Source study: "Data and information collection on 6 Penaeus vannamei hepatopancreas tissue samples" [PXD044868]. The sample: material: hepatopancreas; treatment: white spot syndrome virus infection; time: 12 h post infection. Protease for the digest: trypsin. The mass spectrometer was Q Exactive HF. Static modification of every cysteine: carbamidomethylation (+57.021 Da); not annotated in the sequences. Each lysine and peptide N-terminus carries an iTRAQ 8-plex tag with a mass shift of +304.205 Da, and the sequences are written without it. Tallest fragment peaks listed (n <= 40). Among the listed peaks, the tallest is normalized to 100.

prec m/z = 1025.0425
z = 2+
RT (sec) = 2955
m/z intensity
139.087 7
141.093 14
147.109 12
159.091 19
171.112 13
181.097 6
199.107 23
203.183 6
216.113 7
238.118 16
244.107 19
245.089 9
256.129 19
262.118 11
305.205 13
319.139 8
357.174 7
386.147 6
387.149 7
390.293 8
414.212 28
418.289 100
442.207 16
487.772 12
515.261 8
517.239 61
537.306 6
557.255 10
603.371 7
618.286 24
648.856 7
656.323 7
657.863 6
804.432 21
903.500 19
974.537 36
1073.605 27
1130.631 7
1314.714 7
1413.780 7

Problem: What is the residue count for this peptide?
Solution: Residues: 18.

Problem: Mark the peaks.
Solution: 262.118 = y2 +WG; 319.139 = y3 +G; 517.239 = y5 +PT; 618.286 = y6 +T; 418.289 = b1 +L; 804.432 = b5; 903.500 = b6 +V; 974.537 = b7 +A; 1073.605 = b8 +V; 1130.631 = b9 +G; 244.107 = y2-H2O; 1314.714 = b11-H2O; 1413.780 = b12-H2O; 390.293 = a1; 171.112 = internal-VA; 181.097 = internal-TP-H2O; 199.107 = internal-TP; 238.118 = internal-PTG-H2O; 256.129 = internal-PTG; 357.174 = internal-TPTG; 387.149 = internal-PSSD; 442.207 = internal-PTGW; 557.255 = internal-PSSDVA; 159.091 = imm(W)

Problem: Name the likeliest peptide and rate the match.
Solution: LPSSDVAVGTTVTPTGWG
Certainty: 0.99

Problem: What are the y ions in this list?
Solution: y2, y3, y5 and y6.

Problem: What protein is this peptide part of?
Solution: Chymotrypsin BII (P36178), residues 153 to 170 (other genes whose proteins hold it: 1).

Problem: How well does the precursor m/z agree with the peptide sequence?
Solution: The calculated value is m/z 1025.0439, and the resulting error is -1.4 ppm.

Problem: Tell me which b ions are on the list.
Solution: b1, b5, b6, b7, b8 and b9.